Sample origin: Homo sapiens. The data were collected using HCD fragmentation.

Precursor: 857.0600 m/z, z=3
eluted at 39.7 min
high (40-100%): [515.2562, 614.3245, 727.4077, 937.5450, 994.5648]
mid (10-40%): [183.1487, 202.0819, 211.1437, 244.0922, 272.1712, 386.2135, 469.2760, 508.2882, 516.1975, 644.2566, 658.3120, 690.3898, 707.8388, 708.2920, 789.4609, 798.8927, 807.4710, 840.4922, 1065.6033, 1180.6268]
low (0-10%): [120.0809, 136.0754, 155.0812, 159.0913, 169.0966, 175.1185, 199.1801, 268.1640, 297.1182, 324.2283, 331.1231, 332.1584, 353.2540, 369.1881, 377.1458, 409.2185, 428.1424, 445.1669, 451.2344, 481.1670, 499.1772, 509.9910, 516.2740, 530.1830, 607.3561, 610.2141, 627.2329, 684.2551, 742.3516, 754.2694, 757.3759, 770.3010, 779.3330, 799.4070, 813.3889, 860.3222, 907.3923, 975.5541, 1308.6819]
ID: SNENAQGSWNGDQDAGPLLVENPR picked at isotope +1
How sure: 70%
Other contenders: SNENAQGSWN[Deamidated]GDQDAGPLLVENPR, 15%
A deamidated peptide is hard to tell from a heavier isotope of the unmodified one.
Precursor neutral mass: 2568.158 Da (M+1 peak)
Fragment matches, assuming the first: y5 614.3245, y6 727.4077, y8 937.5450, y9 994.5648, y4 515.2562, y8(2+) 469.2760, y10 1065.6033, y2 272.1712, y3 386.2135, y11 1180.6268, internal-PL-CO 183.1487, internal-PL 211.1437, y7 840.4922, internal-NE 244.0922, b2 202.0819, b6 644.2566, b6-NH3 627.2329, b5-NH3 499.1772, b3 331.1231, internal-GPL 268.1640, internal-GP 155.0812, y1 175.1185, b7-NH3 684.2551, b4-NH3 428.1424, imm W 159.0913, b4 445.1669, y3-NH3 369.1881, internal-PLL 324.2283, y12 1308.6819, b8-H2O 770.3010